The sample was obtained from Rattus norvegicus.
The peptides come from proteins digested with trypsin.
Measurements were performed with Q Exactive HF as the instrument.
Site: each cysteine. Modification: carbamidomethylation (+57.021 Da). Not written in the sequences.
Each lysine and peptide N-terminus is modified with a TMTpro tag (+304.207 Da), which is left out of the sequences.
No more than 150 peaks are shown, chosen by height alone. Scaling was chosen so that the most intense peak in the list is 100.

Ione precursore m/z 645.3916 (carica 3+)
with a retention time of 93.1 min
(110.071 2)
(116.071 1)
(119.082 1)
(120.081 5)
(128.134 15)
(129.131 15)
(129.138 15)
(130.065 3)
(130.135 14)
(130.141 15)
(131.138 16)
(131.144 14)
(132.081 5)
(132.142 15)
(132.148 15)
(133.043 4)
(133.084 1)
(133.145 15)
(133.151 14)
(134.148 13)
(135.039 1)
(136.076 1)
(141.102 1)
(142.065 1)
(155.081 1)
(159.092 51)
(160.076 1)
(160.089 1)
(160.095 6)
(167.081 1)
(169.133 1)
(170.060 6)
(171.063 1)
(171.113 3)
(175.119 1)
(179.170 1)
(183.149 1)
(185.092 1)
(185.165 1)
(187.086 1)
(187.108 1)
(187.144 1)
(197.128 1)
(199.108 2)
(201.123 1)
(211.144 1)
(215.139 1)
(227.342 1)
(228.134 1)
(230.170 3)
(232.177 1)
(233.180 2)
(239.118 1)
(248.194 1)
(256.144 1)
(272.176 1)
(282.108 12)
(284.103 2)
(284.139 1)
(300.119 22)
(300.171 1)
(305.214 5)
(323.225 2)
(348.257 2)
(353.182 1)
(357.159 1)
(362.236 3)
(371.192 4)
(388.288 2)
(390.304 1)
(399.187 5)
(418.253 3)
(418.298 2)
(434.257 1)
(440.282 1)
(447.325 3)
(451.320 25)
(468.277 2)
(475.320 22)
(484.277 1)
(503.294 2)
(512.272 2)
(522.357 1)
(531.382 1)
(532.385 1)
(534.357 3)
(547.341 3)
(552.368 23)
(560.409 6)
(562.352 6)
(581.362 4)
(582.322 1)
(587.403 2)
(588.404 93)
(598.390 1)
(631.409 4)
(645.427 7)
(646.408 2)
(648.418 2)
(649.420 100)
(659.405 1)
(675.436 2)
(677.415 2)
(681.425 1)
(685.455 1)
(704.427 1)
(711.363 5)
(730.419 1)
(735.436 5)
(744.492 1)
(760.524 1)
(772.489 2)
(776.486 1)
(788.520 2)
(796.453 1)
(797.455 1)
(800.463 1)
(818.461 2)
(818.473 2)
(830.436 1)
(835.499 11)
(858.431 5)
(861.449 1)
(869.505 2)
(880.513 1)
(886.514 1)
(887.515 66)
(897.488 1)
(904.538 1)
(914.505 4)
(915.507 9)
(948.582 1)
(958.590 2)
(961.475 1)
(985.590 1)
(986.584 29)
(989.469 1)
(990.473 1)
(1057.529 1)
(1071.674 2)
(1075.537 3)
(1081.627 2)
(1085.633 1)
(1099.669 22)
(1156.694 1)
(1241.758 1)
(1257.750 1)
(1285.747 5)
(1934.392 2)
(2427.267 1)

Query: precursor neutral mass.
Mass (neutral) 1933.153 Da, computed as (m/z − 1.00728) × 3.

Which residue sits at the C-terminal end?
K, lysine.

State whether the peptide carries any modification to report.
No modification to report.

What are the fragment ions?
mz,ion
649.420,y3
588.404,b3
887.515,b6
159.092,Imm-W
986.584,b7
451.320,y1
552.368,y2
475.320,b2
1099.669,b8
300.119,int PSD
131.138,reporter ion
132.142,reporter ion
132.148,reporter ion
128.134,reporter ion
129.138,reporter ion
133.145,reporter ion
129.131,reporter ion
130.141,reporter ion
130.135,reporter ion
131.144,reporter ion
133.151,reporter ion
134.148,reporter ion
282.108,int PSD-H2O
835.499,y4
160.095,Imm-W 13C
560.409,a3
1285.747,b9
399.187,int PSDV
305.214,intact tag
631.409,y3-H2O
418.253,y4++
362.236,b1
171.113,int PT-CO
447.325,a2
534.357,y2-H2O
869.505,b6-H2O
958.590,a7
1071.674,a8
772.489,b5
512.272,int PSDVL
818.473,y4-NH3
199.108,int PT
185.092,int PS
685.455,b4
300.171,int LW
272.176,int LW-CO
948.582,y5
256.144,int WP-CO
284.139,int WP
183.149,int IP-CO
167.081,int PS-H2O
211.144,int IP
1257.750,a9
744.492,a5

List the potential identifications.
GLIPSDVLWPTK 99%

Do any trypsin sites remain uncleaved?
None.

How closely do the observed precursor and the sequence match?
Referenced to the computed m/z of 645.3917, the error is -0.2 ppm.